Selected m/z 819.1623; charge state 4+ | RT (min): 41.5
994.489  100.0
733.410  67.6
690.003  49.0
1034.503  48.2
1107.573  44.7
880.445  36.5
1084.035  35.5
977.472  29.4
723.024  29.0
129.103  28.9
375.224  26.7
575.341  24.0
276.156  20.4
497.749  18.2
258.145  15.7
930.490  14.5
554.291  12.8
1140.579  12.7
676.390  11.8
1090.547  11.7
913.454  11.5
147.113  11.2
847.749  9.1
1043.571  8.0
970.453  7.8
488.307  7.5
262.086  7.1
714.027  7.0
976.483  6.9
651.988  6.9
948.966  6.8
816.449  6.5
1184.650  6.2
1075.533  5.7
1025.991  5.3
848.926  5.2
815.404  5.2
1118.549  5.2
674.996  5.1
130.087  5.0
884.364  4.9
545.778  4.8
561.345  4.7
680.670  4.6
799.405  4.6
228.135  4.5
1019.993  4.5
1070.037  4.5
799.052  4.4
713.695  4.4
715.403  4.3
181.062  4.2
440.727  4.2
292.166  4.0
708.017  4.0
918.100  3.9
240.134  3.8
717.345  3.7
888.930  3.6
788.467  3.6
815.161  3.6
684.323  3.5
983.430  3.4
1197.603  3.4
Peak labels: {"y9": 994.489, "y7": 733.410, "b19(3+)": 690.003, "b19(2+)": 1034.503, "y10": 1107.573, "y8": 880.445, "b20(2+)": 1084.035, "b18(2+)": 977.472, "b20(3+)": 723.024, "y1-H2O": 129.103, "y3": 375.224, "y5": 575.341, "y2": 276.156, "y9(2+)": 497.749, "y2-H2O": 258.145, "y9-CH4SO": 930.490, "y10(2+)": 554.291, "b21(2+)": 1140.579, "y6": 676.390, "y10-NH3": 1090.547, "b16(2+)": 913.454, "y1": 147.113, "b23(3+)": 847.749, "y10-CH4SO": 1043.571, "y4": 488.307, "internal-NM(+15.99)": 262.086, "y9-H2O": 976.483, "b18(3+)": 651.988, "b17(2+)": 948.966, "y8-CH4SO": 816.449, "b11": 1184.650, "b19-NH3(2+)": 1025.991, "b15(2+)": 848.926, "y1-NH3": 130.087, "y10-NH3(2+)": 545.778, "b5": 561.345, "internal-NL": 228.135, "y7-H2O": 715.403, "y8(2+)": 440.727, "b2": 292.166, "b7": 788.467, "b22(2+)": 1197.603}
Possible sequences: {"KYVAVNLATSHPHYDEAGNVLNM(+15.99)GTSIVEK": "99%"}
Formula: C143H225N39O47S | Mass error: +2.0 ppm | Explained intensity: 88% | Bonds covered: 19 of 29 | From protein: Beta,beta-carotene 15,15'-dioxygenase (BCO1, Q9HAY6) | Location: 162-191 | Taxon: Homo sapiens | Precursor neutral mass: 3272.620 Da | Order not shown by the fragments: K1-Y2, V3-V5, N6-L7, A8-H11, P12-D15

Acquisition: The sample was taken from Homo sapiens. Cleaved with trypsin. The peptide ions were fragmented by HCD.